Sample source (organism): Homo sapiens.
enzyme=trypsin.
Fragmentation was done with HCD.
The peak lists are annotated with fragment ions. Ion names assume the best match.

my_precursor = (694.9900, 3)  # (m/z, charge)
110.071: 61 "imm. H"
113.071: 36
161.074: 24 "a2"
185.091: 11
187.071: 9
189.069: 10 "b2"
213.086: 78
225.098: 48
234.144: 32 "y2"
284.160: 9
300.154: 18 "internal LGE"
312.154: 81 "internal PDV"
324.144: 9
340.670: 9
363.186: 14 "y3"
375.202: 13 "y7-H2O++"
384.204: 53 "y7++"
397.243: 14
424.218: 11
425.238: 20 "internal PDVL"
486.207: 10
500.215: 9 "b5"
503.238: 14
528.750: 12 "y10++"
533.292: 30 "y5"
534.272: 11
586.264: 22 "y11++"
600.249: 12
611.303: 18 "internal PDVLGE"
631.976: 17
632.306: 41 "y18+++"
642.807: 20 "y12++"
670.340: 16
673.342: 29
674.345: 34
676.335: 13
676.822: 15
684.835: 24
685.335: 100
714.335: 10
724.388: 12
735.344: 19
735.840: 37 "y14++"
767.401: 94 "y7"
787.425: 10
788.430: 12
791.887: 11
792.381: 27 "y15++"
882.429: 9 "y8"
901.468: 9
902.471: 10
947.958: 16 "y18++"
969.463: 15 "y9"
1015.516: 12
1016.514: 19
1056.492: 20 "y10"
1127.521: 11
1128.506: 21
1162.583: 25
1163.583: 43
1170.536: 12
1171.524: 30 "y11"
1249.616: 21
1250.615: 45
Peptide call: GMPDVLGELN[Deamidated]SSDPHGIESK (confidence 99%)
Modifications: deamidation on N10
Molecular formula: C87H139N23O34S
Cleavages seen: 12 of 19
Protein match: Transcription factor RelB (RELB, Q01201)
Residues: 414-433
Residues the ladder does not order: G1-M2, P3-V5, G7-E8, P14-H15, G16-I17, S19-K20